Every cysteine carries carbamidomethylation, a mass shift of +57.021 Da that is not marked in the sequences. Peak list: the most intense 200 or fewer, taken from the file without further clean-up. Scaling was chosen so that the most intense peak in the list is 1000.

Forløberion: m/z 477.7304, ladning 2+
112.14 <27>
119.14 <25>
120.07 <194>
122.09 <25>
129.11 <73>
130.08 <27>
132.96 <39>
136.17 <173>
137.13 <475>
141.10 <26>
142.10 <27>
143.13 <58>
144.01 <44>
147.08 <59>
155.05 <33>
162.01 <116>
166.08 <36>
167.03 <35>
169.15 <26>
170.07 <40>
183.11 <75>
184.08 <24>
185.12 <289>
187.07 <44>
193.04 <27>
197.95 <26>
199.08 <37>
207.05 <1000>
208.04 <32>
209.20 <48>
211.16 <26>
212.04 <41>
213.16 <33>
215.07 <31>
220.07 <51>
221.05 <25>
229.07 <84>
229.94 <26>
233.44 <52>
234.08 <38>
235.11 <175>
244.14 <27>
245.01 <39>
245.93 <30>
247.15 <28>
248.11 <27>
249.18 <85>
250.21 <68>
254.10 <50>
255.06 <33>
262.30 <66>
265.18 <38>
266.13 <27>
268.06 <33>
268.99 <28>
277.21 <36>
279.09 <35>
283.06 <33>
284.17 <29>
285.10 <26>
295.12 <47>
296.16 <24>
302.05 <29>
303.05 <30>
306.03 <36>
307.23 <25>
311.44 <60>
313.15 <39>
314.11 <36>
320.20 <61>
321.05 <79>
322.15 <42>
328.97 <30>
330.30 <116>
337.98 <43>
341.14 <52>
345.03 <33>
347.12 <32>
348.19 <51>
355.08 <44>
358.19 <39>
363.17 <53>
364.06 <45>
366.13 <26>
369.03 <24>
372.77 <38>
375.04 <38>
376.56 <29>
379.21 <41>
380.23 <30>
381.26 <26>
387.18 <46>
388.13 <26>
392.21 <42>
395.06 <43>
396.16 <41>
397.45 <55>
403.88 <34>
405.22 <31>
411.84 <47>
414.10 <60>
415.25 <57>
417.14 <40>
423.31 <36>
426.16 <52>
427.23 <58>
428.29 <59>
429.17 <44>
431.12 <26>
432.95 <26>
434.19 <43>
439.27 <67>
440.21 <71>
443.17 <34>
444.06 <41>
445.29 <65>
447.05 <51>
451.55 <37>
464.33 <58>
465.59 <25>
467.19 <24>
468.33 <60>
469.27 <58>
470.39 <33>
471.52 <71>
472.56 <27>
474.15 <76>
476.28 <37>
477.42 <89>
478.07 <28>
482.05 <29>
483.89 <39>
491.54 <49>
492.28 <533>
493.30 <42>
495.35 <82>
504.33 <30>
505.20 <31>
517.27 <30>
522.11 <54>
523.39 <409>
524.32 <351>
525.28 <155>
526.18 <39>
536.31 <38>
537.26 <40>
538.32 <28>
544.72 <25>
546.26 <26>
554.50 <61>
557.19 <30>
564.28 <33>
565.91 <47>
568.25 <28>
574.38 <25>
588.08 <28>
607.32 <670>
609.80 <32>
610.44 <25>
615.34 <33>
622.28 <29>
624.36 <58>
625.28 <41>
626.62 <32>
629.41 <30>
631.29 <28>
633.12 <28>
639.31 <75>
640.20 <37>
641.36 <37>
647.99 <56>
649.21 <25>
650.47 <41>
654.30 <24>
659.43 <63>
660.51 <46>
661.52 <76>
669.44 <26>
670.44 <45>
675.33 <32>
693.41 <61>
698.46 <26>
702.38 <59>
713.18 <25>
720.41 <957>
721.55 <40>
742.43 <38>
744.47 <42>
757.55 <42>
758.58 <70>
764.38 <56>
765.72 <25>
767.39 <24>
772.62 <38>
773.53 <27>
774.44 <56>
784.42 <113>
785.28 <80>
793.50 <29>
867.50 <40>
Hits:
* SFLDSGYR(+10.01) | 99%
Elemental formula: C36[13C]6H61N7[15N]4O14
Error: -2.1 ppm
Share of listed intensity explained: 32%
Backbone bonds with an ion: 6 of 7
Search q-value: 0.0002
Species: Homo sapiens
Matched peaks:
ion	m/z
a2	207.05
y6	720.41
y5	607.32
y4	492.28
y1	185.12
imm F	120.07
b2	235.11
imm Y	136.17
b3-H2O or y2-H2O	330.30
y4 iso1	493.30
y6 iso1	721.55
y7	867.50
y3	405.22

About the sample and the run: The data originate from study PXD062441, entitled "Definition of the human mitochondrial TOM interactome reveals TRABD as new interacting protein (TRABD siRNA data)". The biological material was derived from Homo sapiens. Experimental condition: strain: HEK293 Flp-In T-REx; material: whole cell lysate; medium: SILAC DMEM high glucose with 10% dialyzed FBS; time: 72 h after siRNA transfection; silac mix: TRABD siRNA versus non-targeting siRNA. Proteolytic enzyme: trypsin. Data were collected with HCD fragmentation on Orbitrap Ascend. Fragment masses are of low resolution, good to about 0.5 m/z.